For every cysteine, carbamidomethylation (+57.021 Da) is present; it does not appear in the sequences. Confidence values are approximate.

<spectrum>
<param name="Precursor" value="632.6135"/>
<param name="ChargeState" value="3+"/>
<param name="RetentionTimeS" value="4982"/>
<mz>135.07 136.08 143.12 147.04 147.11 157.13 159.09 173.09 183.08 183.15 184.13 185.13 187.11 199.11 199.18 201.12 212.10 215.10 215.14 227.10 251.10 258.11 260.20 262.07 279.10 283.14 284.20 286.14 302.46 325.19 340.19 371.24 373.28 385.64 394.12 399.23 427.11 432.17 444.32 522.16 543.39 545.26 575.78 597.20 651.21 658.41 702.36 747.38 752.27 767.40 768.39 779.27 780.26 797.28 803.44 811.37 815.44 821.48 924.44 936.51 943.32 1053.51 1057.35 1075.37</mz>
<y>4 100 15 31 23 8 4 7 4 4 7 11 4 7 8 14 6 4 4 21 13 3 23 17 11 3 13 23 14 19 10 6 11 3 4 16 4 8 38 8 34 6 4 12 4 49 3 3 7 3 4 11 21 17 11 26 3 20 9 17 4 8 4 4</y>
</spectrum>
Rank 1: EAGIPEFYDYDVALIK and an iron(III) ion in place of three protons (+52.911 Da), position not fixed by the fragments
Match probability: 0.90
Source protein: Complement factor B (CFB, P00751) | Residues: 566-581
Peak labels: {"imm Y": 136.08, "y1": 147.11, "int AL-CO": 157.13, "a2": 173.09, "b2-H2O": 183.08, "int AL": 185.13, "int DV-CO": 187.11, "int DV": 215.10, "int YD-CO": 251.10, "b3": 258.11, "y2": 260.20, "int YD": 279.10, "int VAL": 284.20, "int DVA": 286.14, "y3": 373.28, "int DYD": 394.12, "int DVAL": 399.23, "y4": 444.32, "y5": 543.39, "y6": 658.41, "b7": 797.28, "y7": 821.48, "y8": 936.51, "b9-H2O": 1057.35, "b9": 1075.37}

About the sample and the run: Sample organism: Homo sapiens. The sample: material: depleted plasma; treatment: adalimumab; clinical group: axial spondyloarthritis, responder. Proteins were cut into peptides with trypsin. Mass spectrometer used: Q Exactive HF.